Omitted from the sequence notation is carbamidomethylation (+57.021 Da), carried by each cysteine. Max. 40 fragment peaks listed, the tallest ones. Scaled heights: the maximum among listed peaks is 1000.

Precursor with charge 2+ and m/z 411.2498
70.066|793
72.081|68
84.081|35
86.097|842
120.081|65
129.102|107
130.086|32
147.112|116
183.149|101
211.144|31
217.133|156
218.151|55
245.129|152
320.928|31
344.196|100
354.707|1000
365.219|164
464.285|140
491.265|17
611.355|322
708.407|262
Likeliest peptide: LPFVFAK
Certainty: 0.99
Modified residues: none
Molecular formula: C43H64N8O8
Theoretical neutral mass: 820.4847 Da
Error: +0.4 ppm
Explained intensity: 99%
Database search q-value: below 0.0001
Species: Pseudomonas putida
Precursor neutral mass: 820.485 Da
Order not fixed by the main ion series: none
What each peak is:
- 147.112: y1
- 218.151: y2
- 365.219: y3
- 464.285: y4
- 611.355: y5
- 708.407: y6
- 354.707: y6 2+
- 211.144: b2
- 129.102: y1-H2O
- 130.086: y1-NH3
- 183.149: a2
- 217.133: internal-PF-CO
- 245.129: internal-PF
- 344.196: internal-PFV
- 491.265: internal-PFVF
- 70.066: immonium P
- 72.081: immonium V
- 84.081: immonium K-NH3
- 86.097: immonium L/I
- 120.081: immonium F

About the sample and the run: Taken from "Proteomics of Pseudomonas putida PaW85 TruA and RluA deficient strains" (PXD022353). Sample origin: Pseudomonas putida KT2440. Conditions of this sample: strain: PaW85 (KT2440 isogenic); material: whole cells; genotype: rluA deletion; medium: M9 glucose + casamino acids; time: mid-log phase. The digestion used trypsin. Analysis was carried out on LTQ Orbitrap XL.